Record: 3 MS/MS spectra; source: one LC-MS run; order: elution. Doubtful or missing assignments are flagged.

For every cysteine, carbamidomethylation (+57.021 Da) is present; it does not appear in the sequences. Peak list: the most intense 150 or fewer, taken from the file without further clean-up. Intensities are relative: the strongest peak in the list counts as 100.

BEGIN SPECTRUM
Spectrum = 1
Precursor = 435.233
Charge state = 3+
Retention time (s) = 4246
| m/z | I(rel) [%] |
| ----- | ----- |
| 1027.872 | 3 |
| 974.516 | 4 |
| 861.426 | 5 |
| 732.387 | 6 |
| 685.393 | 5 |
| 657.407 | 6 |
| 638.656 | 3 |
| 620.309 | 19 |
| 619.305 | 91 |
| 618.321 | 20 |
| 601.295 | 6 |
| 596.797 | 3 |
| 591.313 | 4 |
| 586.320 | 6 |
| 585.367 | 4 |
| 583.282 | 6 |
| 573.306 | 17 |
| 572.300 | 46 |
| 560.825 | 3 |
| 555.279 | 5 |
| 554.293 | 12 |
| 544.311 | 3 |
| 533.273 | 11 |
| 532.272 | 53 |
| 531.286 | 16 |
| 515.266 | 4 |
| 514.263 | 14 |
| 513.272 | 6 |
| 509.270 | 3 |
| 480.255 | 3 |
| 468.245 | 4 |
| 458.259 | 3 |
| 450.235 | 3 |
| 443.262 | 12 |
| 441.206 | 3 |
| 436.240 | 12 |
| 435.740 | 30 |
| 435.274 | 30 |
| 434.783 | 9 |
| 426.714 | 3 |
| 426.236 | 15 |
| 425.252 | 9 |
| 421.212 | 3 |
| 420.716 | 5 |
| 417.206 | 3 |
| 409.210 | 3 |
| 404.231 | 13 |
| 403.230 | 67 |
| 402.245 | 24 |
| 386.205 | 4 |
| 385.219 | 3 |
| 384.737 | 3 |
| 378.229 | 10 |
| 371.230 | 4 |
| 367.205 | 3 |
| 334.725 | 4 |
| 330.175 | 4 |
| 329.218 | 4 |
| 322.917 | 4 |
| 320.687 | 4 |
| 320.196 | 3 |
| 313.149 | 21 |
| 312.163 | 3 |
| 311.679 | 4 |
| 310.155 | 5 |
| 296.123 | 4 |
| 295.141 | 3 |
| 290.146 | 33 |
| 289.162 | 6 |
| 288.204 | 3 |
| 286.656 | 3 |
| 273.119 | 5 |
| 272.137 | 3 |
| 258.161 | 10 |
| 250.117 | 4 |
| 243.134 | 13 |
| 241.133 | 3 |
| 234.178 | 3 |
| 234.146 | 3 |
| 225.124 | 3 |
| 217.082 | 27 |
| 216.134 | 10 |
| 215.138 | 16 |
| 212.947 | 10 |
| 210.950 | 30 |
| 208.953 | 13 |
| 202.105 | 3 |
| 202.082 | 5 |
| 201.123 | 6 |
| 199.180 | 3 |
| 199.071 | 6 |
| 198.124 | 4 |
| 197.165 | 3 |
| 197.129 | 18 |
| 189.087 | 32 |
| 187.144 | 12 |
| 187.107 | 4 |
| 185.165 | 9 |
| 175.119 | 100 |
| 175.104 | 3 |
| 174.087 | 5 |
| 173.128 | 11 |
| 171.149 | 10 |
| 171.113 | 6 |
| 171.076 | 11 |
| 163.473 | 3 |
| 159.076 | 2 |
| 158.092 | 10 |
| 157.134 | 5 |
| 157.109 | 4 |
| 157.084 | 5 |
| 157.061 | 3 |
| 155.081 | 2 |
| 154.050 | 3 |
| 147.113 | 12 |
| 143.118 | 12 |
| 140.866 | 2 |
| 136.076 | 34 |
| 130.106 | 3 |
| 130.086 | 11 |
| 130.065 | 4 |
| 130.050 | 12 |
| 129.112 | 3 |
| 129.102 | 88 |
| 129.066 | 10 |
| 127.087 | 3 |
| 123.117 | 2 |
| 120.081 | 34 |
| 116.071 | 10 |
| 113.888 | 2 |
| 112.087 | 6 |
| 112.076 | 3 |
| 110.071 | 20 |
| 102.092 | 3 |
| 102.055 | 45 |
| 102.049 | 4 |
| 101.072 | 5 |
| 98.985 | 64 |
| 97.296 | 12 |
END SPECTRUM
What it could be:
1) NSKIEISELN[Deamidated]R (confident, 99%)
Theoretical neutral mass: 1302.6779 Da; Cleavages seen: 9 of 10; Protein match: Keratin, type II cytoskeletal 1 (KRT1, P04264)
Peak labels: 175.119 y1, 290.146 y2, 403.230 y3, 532.272 y4, 619.305 y5, 310.155 y5 2+, 732.387 y6, 861.426 y7, 974.516 y8, 202.082 b2, 330.175 b3, 443.262 b4, 572.300 b5, 286.656 b5 2+, 685.393 b6, 157.109 y1-H2O, 158.092 y1-NH3, 272.137 y2-H2O, 273.119 y2-NH3, 385.219 y3-H2O, 386.205 y3-NH3, 514.263 y4-H2O, 601.295 y5-H2O, 586.320 y10-H2O 2+, 312.163 b3-H2O, 313.149 b3-NH3, 425.252 b4-H2O, 426.236 b4-NH3, 554.293 b5-H2O, 555.279 b5-NH3, 174.087 a2, 544.311 a5, 329.218 int. SKI, 371.230 int. KIE, 458.259 int. SKIE, 102.055 immonium E, 112.087 immonium R-NH3, 129.112 immonium R, 404.231 y3 13C, 515.266 y4-H2O 13C, 533.273 y4 13C, 573.306 b5 13C, 620.309 y5 13C

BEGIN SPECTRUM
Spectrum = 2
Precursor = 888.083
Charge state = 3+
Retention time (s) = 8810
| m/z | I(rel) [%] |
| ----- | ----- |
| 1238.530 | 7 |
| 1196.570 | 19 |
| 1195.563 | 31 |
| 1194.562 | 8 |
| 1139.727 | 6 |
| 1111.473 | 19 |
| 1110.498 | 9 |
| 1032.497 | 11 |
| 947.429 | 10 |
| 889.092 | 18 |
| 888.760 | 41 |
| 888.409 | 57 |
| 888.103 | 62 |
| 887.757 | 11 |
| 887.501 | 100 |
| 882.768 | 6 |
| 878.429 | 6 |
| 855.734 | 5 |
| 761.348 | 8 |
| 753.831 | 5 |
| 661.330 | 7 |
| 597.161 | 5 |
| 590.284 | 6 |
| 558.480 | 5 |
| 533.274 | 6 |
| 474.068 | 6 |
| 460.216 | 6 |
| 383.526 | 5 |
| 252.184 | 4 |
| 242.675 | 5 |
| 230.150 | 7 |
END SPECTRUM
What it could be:
1) SRTEAESWYQTKYEELQQ[Deamidated]TAGR (likely, 75%)
2) SRTEAESWYQTKYEELQ[Deamidated]QTAGR (unlikely, 10%)
Too few site-determining ions to place the modification firmly.
Protein match: Keratin, type II cytoskeletal 5 (KRT5, P13647)
Peak labels for the leading candidate: 533.274 y5, 661.330 y6, 1032.497 y9, 1195.563 y10, 761.348 b7, 947.429 b8, 1110.498 b9, 1238.530 b10, 230.150 int. TK, 1196.570 y10 13C

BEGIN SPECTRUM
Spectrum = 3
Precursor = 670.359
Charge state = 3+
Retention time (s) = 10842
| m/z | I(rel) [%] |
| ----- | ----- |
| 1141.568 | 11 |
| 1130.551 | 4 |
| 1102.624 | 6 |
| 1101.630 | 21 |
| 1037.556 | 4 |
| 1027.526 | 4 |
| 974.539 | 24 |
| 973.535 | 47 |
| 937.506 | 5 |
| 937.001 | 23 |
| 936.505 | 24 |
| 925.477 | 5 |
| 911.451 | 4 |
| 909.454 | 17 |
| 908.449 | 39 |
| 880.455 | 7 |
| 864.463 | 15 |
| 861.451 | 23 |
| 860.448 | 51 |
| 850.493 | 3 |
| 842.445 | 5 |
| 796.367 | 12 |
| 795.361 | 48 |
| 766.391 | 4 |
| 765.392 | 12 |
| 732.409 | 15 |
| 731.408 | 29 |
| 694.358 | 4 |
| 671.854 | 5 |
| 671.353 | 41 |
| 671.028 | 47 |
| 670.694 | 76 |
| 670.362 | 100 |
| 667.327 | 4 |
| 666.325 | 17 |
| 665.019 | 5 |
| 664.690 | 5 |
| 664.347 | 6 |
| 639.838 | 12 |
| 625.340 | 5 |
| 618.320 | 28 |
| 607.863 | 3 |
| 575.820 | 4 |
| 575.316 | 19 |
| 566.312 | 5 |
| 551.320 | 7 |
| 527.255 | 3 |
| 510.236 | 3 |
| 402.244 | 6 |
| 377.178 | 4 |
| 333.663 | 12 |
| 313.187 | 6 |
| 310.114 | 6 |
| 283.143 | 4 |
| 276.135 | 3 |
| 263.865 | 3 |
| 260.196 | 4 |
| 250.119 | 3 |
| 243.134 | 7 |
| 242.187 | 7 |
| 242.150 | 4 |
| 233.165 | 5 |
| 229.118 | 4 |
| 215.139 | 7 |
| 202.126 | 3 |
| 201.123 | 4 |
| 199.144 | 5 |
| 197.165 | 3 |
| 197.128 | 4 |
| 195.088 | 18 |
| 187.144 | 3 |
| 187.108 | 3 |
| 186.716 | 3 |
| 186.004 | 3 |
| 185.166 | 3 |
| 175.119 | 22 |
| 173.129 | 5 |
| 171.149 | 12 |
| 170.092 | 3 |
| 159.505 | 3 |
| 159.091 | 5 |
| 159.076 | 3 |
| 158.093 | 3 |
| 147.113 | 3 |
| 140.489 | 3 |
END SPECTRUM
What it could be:
1) HGDSLK[Formyl]EIKIEISELNR (probable, 90%)
Theoretical neutral mass: 2008.0589 Da; Cleavages seen: 13 of 16; Protein match: Keratin, type II cytoskeletal 2 epidermal (KRT2, P35908)
Peak labels: 175.119 y1, 402.244 y3, 618.320 y5, 731.408 y6, 860.448 y7, 973.535 y8, 1101.630 y9, 551.320 y9 2+, 607.863 y10 2+, 850.493 y14 2+, 936.505 y16 2+, 195.088 b2, 310.114 b3, 510.236 b5, 666.325 b6, 333.663 b6 2+, 795.361 b7, 908.449 b8, 575.316 b10 2+, 639.838 b11 2+, 158.093 y1-NH3, 842.445 y7-H2O, 566.312 b10-H2O 2+, 880.455 a8, 664.347 p-H2O 3+, 664.690 p-NH3 3+, 670.362 p 3+, 173.129 int. SL-CO, 201.123 int. SL, 215.139 int. EI-CO, 242.187 int. IK, 243.134 int. EI, 575.820 b10 2+ 13C, 665.019 p-NH3 3+ 13C, 667.327 b6 13C, 670.694 p 3+ 13C, 671.028 p 3+ 13C2, 732.409 y6 13C, 796.367 b7 13C, 861.451 y7 13C, 909.454 b8 13C, 937.001 y16 2+ 13C, 937.506 y16 2+ 13C2, 974.539 y8 13C, 1102.624 y9 13C

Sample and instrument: The sample analysed here came from Escherichia coli. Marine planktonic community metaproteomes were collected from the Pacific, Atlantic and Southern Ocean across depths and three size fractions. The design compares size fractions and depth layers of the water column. Seawater filtered to >0.8, 0.2-0.8 and <0.2 µm fractions; urea/thiourea lysis, bead-beating, FASP trypsin digestion, C18 desalting; 90 min nanoLC gradient, Q Exactive, DDA. Conditions of this sample: material: seawater plankton. Proteins were proteolysed with trypsin. These spectra were measured on Q Exactive.